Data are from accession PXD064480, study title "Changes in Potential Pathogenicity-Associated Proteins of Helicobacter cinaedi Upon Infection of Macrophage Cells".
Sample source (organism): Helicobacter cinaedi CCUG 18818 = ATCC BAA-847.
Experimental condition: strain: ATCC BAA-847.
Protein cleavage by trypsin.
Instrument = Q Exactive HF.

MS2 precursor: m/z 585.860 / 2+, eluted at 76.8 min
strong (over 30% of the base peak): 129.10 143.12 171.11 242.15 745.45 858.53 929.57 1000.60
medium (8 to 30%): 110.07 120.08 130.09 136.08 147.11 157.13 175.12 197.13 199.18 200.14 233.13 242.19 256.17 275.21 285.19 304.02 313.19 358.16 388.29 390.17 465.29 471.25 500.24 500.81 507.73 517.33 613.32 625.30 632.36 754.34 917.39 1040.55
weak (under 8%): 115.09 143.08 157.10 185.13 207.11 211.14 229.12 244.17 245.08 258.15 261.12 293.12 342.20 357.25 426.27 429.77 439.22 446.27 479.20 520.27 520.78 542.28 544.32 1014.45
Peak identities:
ion	m/z
int AA-CO	115.09
y1-H2O	129.10
y1-NH3	130.09
int AA	143.08
a2	143.12
y1	147.11
int AI-CO	157.13
b2	171.11
int AI	185.13
int ID	229.12
b3	242.15
int LK	242.19
int DE	245.08
int AAI	256.17
y2	275.21
a4	285.19
b4	313.19
int IID	342.20
int IDE	358.16
y3	388.29
b5	426.27
y7++	429.77
y8++	465.29
int IIDE	471.25
y9++	500.81
y4	517.33
y5	632.36
y6	745.45
y7	858.53
y8	929.57
y9	1000.60
Sequence: AVAAIIDELKK - 99%
Modifications: none | Intensity explained: 73% | Cleavages seen: 9 of 10 | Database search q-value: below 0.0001 | Source protein: Chaperonin GroEL (groEL, A0AAI8QI73) | Protein's organism: Helicobacter cinaedi